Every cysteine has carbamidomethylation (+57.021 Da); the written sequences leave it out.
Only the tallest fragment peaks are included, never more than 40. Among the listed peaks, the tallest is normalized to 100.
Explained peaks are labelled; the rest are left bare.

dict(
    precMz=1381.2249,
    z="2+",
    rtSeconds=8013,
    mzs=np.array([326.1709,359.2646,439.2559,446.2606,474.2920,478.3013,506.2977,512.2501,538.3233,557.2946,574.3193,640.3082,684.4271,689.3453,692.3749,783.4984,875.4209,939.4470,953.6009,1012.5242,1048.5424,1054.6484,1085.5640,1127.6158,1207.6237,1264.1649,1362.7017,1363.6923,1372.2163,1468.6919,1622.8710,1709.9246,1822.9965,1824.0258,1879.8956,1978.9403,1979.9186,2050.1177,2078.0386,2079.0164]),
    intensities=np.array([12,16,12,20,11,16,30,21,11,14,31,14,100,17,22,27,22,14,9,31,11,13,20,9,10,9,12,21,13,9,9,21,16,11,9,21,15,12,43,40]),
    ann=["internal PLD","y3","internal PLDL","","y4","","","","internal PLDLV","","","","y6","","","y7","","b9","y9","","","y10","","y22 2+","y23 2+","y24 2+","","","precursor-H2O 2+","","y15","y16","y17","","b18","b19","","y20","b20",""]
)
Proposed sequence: YALCGFGGILSCGLTHTAVVPLDLVK, firm
Explained intensity: 51% | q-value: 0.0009 | Protein match: Phosphate carrier protein, mitochondrial (NEMVEDRAFT_v1g194342, A7SWV8) | Location: 55-80 | Termini: one end was not made by the enzyme | Order not fixed by the main ion series: Y1-A2, G5-F6, G7-I9, C12-H16, P21-L22, L24-K26

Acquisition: Species sampled: Nematostella vectensis. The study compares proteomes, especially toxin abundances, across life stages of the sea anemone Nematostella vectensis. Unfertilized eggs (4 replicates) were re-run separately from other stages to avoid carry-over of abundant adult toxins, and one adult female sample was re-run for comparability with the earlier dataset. Eggs dejellied with cysteine; lysis in 8 M urea/ammonium bicarbonate, DTT/iodoacetamide, trypsin digestion, C18 StageTip desalting; nanoUHPLC 180-min gradient on 50 cm PepMap C18, Q Exactive Plus, data-dependent top-15 HCD. Digestion was done with trypsin. The technique used to fragment the peptides was HCD.